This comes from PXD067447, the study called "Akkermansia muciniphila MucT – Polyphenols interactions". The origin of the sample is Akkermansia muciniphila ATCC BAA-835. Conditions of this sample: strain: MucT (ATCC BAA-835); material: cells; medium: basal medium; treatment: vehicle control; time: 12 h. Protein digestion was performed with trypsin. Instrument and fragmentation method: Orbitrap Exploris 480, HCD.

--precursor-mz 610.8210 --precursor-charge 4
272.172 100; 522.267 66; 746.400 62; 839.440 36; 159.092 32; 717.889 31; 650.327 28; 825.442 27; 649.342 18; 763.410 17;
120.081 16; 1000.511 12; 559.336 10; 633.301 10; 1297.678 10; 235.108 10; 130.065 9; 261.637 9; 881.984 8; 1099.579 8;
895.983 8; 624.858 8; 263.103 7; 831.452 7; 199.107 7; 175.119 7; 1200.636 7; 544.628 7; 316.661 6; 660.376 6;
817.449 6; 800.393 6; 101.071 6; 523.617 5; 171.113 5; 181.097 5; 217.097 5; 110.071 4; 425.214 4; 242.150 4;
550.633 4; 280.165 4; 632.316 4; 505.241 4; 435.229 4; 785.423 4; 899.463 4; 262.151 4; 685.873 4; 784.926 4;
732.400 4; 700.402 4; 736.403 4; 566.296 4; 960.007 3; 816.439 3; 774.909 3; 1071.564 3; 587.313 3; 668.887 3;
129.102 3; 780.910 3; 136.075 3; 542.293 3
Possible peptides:
1. MRRPPIPGLVMADGWLQPYSR: 0.90
Mods: none
Monoisotopic mass: 2439.2668 Da
Precursor mass error: -4.9 ppm
Share of listed intensity explained: 52%
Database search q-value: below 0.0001
From protein: 1,4-alpha-glucan branching enzyme (Amuc_1751, B2UML3)
Protein's organism: Akkermansia muciniphila
Observed mass: 2439.255 Da
Fragment matches:
272.172 100 "none"; 522.267 66 "y4"; 746.400 62 "b14^2"; 839.440 36 "b15^2"; 159.092 32 "W immonium"; 717.889 31 "b13^2"; 650.327 28 "y5"; 825.442 27 "none"; 649.342 18 "none"; 763.410 17 "y6";
120.081 16 "none"; 1000.511 12 "none"; 559.336 10 "b10^2"; 633.301 10 "y5-NH3"; 1297.678 10 "none"; 235.108 10 "none"; 130.065 9 "none"; 261.637 9 "y4^2"; 881.984 8 "none"; 1099.579 8 "none";
895.983 8 "b16^2"; 624.858 8 "b11^2"; 263.103 7 "none"; 831.452 7 "none"; 199.107 7 "none"; 175.119 7 "y1"; 1200.636 7 "none"; 544.628 7 "none"; 316.661 6 "y5-H2O^2"; 660.376 6 "b12^2";
817.449 6 "none"; 800.393 6 "none"; 101.071 6 "Q immonium"; 523.617 5 "none"; 171.113 5 "GL internal"; 181.097 5 "none"; 217.097 5 "none"; 110.071 4 "none"; 425.214 4 "y3"; 242.150 4 "LQ internal";
550.633 4 "none"; 280.165 4 "none"; 632.316 4 "y5-H2O"; 505.241 4 "y4-NH3"; 435.229 4 "none"; 785.423 4 "none"; 899.463 4 "none"; 262.151 4 "y2"; 685.873 4 "none"; 784.926 4 "none";
732.400 4 "none"; 700.402 4 "none"; 736.403 4 "none"; 566.296 4 "none"; 960.007 3 "b17^2"; 816.439 3 "none"; 774.909 3 "none"; 1071.564 3 "none"; 587.313 3 "none"; 668.887 3 "none";
129.102 3 "none"; 780.910 3 "none"; 136.075 3 "Y immonium"; 542.293 3 "none"